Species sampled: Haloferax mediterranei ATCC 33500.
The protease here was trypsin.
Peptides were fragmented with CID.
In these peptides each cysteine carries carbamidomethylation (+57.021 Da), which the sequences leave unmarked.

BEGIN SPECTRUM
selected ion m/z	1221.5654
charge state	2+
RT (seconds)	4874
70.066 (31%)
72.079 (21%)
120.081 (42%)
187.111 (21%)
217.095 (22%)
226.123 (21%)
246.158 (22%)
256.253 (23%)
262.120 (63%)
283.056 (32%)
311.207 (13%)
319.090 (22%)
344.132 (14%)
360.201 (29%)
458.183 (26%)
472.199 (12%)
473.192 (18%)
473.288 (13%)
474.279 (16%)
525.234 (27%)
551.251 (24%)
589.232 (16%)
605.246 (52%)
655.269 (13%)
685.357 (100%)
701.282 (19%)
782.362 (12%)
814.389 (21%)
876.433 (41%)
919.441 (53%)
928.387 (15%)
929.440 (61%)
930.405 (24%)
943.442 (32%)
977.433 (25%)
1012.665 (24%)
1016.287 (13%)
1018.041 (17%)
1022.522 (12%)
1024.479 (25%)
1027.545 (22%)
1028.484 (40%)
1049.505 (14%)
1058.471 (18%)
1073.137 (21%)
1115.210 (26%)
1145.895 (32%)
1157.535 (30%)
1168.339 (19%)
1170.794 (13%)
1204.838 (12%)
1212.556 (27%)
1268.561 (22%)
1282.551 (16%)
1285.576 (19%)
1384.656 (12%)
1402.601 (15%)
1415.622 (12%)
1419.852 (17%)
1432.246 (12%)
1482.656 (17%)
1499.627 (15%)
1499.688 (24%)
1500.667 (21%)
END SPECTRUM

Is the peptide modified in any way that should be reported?
No, none to report.

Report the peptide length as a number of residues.
The peptide is 21 residues long.

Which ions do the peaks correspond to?
246.158 → y2
360.201 → y3
473.288 → y4
685.357 → y6
814.389 → y7
929.440 → y8
1028.484 → y9
1384.656 → y12
1499.688 → y13
919.441 → y16++
262.120 → b2
605.246 → b5
943.442 → b8
1058.471 → b9
1157.535 → b10
1285.576 → b11
1482.656 → y13-NH3
473.192 → b4-NH3
1268.561 → b11-NH3
1212.556 → parent-H2O++
458.183 → internal-NLDD
472.199 → internal-DVQE
70.066 → Imm-P
72.079 → Imm-V
120.081 → Imm-F

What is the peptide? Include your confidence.
  FNLDDPQIDVQEVDEPDLNAR, 99%

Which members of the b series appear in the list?
b2, b5, b8, b9, b10 and b11.